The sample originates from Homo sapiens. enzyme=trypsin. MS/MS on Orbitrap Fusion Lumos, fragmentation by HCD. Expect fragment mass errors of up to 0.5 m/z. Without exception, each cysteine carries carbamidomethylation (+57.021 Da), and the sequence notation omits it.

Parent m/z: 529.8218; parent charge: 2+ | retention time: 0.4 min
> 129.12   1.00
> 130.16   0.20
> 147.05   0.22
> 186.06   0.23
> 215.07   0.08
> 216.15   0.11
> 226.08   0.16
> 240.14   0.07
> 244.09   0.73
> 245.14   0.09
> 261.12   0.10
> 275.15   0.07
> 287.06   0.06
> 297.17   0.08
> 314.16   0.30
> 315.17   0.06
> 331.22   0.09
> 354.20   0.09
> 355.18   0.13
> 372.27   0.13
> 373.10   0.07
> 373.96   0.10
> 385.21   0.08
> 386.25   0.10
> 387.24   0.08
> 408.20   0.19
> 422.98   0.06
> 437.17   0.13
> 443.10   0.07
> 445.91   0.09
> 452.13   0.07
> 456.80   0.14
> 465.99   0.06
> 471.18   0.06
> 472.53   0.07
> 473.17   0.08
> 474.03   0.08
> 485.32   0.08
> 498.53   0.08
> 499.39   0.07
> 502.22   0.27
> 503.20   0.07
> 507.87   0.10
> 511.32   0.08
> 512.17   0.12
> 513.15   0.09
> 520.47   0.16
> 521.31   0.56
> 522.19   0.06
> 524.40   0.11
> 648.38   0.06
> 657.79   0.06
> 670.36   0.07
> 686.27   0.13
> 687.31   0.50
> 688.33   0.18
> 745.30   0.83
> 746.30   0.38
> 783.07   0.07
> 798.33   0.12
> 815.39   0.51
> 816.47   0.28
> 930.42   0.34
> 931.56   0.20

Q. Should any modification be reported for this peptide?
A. No reportable modification.

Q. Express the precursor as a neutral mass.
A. 1057.629 Da, from (m/z − 1.00728) × 2.

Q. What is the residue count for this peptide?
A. Peptide length = 9 residues.

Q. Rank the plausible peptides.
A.
1. KGKPYIQPK (almost certain)

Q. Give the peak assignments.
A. y1-H2O+ (129.12) | y6+ (745.30) | y2+ (244.09) | b7+ (815.39) | b6+ (687.31) | y6+ isotope (746.30) | y8+ (930.42) | b3+ (314.16) | b7+ isotope (816.47) | b2+ (186.06) | y1+ (147.05) | y8+ isotope (931.56) | b7++ (408.20) | b6+ isotope (688.33) | y2-H2O+ (226.08) | y7++ (437.17) | y3+ (372.27) | y3-NH3+ (355.18) | b7-NH3+ (798.33) | y3-H2O+ (354.20) | y4+ (485.32) | b3-NH3+ (297.17) | b6-NH3+ (670.36) | y5+ (648.38)